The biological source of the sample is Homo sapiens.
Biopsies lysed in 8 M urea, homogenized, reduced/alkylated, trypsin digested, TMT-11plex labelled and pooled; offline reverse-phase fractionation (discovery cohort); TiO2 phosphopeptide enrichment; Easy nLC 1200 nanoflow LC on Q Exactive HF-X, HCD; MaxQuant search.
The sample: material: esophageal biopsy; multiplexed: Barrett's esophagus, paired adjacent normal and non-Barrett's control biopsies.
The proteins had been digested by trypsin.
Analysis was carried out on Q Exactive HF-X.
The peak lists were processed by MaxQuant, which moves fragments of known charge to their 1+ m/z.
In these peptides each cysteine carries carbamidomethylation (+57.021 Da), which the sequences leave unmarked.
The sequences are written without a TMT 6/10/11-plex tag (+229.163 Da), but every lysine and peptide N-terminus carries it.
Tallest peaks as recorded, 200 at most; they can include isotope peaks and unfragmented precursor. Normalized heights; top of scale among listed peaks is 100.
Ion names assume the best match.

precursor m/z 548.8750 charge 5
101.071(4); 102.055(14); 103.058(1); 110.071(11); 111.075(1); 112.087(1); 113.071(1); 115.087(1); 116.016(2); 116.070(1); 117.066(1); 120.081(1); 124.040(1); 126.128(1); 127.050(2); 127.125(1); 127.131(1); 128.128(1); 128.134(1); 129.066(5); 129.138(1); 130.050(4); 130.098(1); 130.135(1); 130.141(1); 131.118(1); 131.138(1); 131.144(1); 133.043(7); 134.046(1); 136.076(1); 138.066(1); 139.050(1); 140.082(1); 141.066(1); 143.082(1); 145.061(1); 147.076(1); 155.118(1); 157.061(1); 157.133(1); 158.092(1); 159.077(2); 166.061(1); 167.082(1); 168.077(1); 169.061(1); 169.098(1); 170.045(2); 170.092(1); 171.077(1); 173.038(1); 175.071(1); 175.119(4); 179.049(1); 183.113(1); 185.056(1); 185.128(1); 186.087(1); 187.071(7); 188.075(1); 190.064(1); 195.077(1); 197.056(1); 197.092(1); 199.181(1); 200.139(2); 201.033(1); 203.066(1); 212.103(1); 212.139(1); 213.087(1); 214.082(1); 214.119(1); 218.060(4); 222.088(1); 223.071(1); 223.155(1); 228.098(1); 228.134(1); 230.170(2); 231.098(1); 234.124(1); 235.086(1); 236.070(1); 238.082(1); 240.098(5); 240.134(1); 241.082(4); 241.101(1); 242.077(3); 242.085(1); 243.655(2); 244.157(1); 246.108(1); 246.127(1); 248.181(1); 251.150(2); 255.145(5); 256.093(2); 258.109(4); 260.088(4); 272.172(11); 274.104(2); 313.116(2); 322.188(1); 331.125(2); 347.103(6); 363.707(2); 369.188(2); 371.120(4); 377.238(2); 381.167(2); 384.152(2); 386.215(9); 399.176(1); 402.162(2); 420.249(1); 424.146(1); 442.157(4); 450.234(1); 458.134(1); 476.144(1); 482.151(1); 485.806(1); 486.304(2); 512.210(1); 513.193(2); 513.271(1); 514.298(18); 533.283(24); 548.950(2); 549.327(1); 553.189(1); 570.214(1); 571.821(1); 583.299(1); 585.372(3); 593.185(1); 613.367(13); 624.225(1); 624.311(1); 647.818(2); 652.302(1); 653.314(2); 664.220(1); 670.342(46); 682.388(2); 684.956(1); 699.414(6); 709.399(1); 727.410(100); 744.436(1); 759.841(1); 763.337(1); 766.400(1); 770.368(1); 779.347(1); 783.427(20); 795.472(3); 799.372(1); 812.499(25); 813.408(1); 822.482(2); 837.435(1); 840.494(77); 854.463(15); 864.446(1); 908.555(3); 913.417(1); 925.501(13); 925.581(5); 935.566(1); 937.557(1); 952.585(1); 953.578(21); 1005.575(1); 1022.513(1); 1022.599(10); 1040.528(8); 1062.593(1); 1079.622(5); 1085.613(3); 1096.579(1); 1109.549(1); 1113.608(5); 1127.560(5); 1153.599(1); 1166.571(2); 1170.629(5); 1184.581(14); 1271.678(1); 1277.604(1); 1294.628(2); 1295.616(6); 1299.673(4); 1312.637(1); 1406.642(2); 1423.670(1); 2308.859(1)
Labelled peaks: 727.410 [b4], 840.494 [b5], 670.342 [y5], 812.499 [a5], 533.283 [y4], 953.578 [b6], 783.427 [y6], 514.298 [b2], 854.463 [y7], 102.055 [imm E], 1184.581 [y11], 925.501 [y8], 613.367 [b3], 110.071 [imm H], 272.172 [y2], 386.215 [y3], 1040.528 [y9], 133.043 [imm C(cam)], 187.071 [internal GE], 347.103 [internal CGE], 1295.616 [y12-17], 699.414 [a4], 240.098 [internal EQ-18], 255.145 [y2-17], 925.581 [a6], 1113.608 [b7], 1170.629 [b8], 1127.560 [y10], 101.071 [imm Q], 175.119 [y1], 258.109 [internal EQ], 260.088 [internal GSD], 218.060 [internal CG], 1299.673 [b9], 242.077 [internal GSD-18], 1085.613 [a7], 585.372 [a3], 159.077 [internal GE-28], 402.162 [internal EQGS], 331.125 [internal GSDA], 251.150 [internal LH], 369.188 [y3-17], 377.238 [b1], 274.104 [internal SDA], 653.314 [y5-17], 256.093 [internal SDA-18], 486.304 [a2], 1294.628 [y12-18], 127.050 [internal GS-18], 230.170 [intact tag], 200.139 [internal NL-28], 1166.571 [y11-18], 822.482 [b5-18], 647.818 [y12-18^2], 399.176 [internal HFN], 130.141 [reporter], 322.188 [internal ALH], 203.066 [internal SD], 1096.579 [b7-17], 145.061 [internal GS], 214.119 [internal VN], 935.566 [b6-18], 127.131 [reporter], 709.399 [b4-18], 126.128 [reporter], 128.128 [reporter], 1022.513 [y9-18], 128.134 [reporter], 1271.678 [a9], 120.081 [imm F], 212.103 [internal NP], 169.061 [internal GE-18], 228.134 [internal NL], 158.092 [y1-17], 476.144 [internal CGEE], 1423.670 [y13-18], 127.125 [reporter], 130.135 [reporter], 157.133 [internal AL-28], 117.066 [internal GS-28], 190.064 [internal CG-28], 129.138 [reporter], 186.087 [internal QG], 185.056 [internal SD-18], 1312.637 [y12], 223.155 [internal LH-28], 131.144 [reporter], 115.087 [internal AA-28], 143.082 [internal AA], 112.087 [imm R-17], 103.058 [imm E M+1], 1109.549 [y10-18], 766.400 [y6-17], 131.138 [reporter], 188.075 [internal GE M+1], 175.071 [internal SD-28], 111.075 [imm H M+1], 1153.599 [b8-17], 241.101 [internal EQ-18 M+1], 837.435 [y7-17], 134.046 [imm C(cam) M+1], 185.128 [internal AL]
Top candidate: FHVNLLCGEEQGSDAALHFNPR - almost certain
Modified residues: only the fixed ones | Formula: C117[13C]4H183N34[15N]O36S | Calculated mass: 2739.3390 Da | Explained intensity: 85% | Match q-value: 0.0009 | Neutral mass: 2739.339 Da | Order not fixed by the main ion series: none